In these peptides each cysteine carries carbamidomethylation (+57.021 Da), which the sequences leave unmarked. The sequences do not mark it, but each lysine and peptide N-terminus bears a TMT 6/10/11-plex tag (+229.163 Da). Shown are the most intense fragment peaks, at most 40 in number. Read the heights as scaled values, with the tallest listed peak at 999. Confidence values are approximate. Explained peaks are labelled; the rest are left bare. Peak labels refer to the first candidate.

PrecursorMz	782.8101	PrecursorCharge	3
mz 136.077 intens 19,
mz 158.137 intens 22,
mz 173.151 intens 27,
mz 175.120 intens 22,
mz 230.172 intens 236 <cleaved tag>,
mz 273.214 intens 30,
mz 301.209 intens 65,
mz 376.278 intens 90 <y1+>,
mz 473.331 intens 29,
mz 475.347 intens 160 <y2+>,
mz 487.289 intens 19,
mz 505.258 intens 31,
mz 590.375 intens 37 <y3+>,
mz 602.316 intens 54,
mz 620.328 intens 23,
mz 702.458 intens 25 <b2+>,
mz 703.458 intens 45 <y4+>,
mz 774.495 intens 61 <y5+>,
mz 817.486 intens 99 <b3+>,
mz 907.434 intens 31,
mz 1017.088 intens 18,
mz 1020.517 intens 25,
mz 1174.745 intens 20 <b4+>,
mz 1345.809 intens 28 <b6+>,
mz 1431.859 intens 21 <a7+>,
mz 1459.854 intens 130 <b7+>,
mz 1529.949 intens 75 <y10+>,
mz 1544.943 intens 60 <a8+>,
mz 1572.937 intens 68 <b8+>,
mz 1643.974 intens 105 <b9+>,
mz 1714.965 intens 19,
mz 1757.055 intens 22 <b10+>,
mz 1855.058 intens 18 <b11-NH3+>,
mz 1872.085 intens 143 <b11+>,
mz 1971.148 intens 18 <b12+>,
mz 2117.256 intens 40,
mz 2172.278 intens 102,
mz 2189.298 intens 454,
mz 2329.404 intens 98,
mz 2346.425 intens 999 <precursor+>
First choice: KDDKGNNIALDVK
Probability: 0.99
Modified residues: only the fixed ones | Elemental formula: C92[13C]16H184N22[15N]4O30 | Calculated mass: 2345.4090 Da | Error: -0.2 ppm | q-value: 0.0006 | Measured neutral mass: 2345.408 Da

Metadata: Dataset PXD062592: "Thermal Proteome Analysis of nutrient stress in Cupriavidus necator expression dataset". Taxonomy: Cupriavidus necator H16. Experimental condition: strain: H16; material: cells. Protein digestion was performed with trypsin. Acquisition was done on Q Exactive. Where isotope peaks gave a fragment's charge, it was converted to its singly charged m/z.